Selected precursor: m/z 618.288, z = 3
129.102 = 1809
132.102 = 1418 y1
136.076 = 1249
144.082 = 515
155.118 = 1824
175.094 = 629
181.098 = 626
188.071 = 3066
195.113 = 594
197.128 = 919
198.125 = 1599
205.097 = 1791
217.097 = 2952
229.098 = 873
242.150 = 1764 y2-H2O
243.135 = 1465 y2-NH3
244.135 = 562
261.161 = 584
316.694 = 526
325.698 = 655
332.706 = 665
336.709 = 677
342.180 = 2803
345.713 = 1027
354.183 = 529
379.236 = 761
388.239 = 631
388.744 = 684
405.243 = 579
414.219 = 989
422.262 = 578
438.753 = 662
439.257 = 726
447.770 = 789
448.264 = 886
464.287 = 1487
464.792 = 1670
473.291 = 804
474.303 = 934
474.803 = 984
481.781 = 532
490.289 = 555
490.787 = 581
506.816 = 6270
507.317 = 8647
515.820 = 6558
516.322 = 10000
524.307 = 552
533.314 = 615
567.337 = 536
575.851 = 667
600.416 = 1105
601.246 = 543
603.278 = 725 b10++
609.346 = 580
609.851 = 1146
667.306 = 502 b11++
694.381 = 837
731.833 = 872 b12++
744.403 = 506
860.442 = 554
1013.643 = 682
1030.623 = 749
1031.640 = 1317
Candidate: AMKDEEKMEIQEMQL, probability 80%; else AMKDEEKMELQEMQL, probability 10%
These differ only by I and L, which have the same mass.
Precursor neutral mass: 1851.842 Da

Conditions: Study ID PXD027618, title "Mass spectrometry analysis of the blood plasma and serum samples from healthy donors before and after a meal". The sample comes from Homo sapiens. Sample details: material: blood serum; clinical group: healthy; extract: endogenous peptides (below 10 kDa ultrafiltrate, C18 desalted). Protease digestion: not performed. Measured on Q Exactive HF.